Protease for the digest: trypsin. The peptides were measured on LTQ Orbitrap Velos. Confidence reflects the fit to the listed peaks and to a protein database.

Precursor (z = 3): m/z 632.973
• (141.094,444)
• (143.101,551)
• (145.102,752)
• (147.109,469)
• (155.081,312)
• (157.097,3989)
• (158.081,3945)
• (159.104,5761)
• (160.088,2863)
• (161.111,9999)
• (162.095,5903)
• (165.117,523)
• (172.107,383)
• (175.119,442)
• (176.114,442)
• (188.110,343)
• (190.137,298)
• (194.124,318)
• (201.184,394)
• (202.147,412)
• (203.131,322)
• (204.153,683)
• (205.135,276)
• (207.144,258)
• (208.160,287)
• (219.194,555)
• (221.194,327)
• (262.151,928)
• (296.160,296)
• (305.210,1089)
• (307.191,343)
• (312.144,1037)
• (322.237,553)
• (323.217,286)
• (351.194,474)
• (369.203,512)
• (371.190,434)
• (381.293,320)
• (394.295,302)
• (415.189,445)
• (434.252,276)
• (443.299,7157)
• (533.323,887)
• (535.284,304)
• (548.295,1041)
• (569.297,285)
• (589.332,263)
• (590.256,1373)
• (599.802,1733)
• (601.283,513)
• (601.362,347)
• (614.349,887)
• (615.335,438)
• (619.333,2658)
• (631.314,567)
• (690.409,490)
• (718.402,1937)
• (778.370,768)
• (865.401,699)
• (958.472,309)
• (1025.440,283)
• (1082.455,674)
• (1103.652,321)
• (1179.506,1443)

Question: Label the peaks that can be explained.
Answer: y1 (175.119), y2 (262.151), whole tag (305.210), y5 (535.284), b3 (548.295), y12++ (590.256), b4 (619.333), a5 (690.409), b5 (718.402), y8 (778.370), y9 (865.401), y10 (1025.440), y11 (1082.455), y12 (1179.506)

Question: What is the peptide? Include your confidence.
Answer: (+304.21)-GGEAVPGC(+57.02)SGGESVSSR, probability 0.99

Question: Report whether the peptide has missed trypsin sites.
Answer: It has none.

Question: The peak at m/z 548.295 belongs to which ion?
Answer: Peak at m/z 548.295, assigned b3: the first 3 residues (GGE), charge 1+.

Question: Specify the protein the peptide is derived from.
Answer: Frustulin 3 (Fru3, B7FWP1), residues 89 to 105.